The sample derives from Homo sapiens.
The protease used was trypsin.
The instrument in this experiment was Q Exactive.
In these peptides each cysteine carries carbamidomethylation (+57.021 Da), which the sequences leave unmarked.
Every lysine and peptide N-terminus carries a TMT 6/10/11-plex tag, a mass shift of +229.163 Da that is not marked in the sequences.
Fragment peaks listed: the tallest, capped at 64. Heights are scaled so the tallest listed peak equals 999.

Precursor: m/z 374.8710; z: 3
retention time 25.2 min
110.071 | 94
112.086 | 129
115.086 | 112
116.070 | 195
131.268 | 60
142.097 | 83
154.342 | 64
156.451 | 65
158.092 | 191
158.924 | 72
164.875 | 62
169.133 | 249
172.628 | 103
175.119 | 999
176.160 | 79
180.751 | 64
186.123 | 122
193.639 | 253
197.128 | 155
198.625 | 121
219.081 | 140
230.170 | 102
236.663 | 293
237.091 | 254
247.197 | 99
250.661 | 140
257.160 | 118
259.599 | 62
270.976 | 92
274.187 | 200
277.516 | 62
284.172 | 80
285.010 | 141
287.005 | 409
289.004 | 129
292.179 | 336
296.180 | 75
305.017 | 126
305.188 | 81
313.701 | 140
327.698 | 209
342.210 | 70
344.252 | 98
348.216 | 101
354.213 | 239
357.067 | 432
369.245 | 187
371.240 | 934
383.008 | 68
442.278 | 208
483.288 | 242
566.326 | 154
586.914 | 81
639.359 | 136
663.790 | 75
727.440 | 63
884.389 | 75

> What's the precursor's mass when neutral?
It comes to 1121.591 Da, via (m/z − 1.00728) × 3.

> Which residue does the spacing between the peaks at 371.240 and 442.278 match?
They sit 71.038 apart, and that matches alanine (A) (residue mass 71.037).

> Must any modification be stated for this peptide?
Yes, list phosphorylation on T3.

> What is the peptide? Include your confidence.
RNT[+79.9663]APVR
Estimated confidence: high, 99%

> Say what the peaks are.
112.086 (Imm-R-NH3) | 158.092 (y_1-NH3) | 169.133 (int PV-CO) | 175.119 (y_1) | 186.123 (y_3++) | 193.639 (b_1++) | 197.128 (int PV) | 230.170 (whole tag) | 250.661 (b_2++) | 257.160 (y_2-NH3) | 274.187 (y_2) | 292.179 (b_3-H3PO4++) | 327.698 (b_4-H3PO4++) | 342.210 (precursor-H3PO4+++) | 354.213 (y_3-NH3) | 371.240 (y_3) | 442.278 (y_4) | 483.288 (b_2-NH3) | 639.359 (y_6-H3PO4)

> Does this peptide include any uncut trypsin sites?
Missed cleavages: 1; C-terminal to R1.